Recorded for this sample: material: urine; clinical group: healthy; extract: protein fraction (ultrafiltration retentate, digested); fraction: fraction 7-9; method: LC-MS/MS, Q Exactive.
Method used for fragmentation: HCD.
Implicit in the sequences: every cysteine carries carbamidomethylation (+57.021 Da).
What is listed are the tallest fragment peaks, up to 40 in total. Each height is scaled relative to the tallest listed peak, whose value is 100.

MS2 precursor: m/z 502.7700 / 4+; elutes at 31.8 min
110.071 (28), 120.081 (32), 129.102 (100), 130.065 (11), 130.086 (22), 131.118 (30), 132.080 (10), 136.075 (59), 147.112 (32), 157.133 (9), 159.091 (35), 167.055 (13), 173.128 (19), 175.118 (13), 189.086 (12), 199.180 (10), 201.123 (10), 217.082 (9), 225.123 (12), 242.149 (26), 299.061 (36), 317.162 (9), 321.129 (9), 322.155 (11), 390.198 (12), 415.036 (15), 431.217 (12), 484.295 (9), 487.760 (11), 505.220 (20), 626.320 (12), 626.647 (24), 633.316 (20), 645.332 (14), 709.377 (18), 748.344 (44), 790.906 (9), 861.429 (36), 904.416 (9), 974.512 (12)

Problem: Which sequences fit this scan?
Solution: {"IQWYKDSLLLDKDNEK": "highly likely"}

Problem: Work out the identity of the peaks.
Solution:
147.112	y1
390.198	y3
505.220	y4
633.316	y5
317.162	y5^2
748.344	y6
861.429	y7
431.217	y7^2
974.512	y8
487.760	y8^2
645.332	y11^2
709.377	y12^2
790.906	y13^2
242.149	b2
129.102	y1-H2O
130.086	y1-NH3
225.123	b2-NH3
904.416	b7-NH3
173.128	int SL-CO
201.123	int SL
136.075	Imm-Y
159.091	Imm-W

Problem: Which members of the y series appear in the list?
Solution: y1, y3, y4, y5, y6, y7, y8, y11, y12 and y13.

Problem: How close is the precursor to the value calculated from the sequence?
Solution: The deviation from the calculated m/z of 502.7651 is +9.7 ppm.

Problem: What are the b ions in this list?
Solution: b2.

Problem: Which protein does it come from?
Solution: Interleukin-1 receptor type 2 (IL1R2, P27930), residues 167 to 182.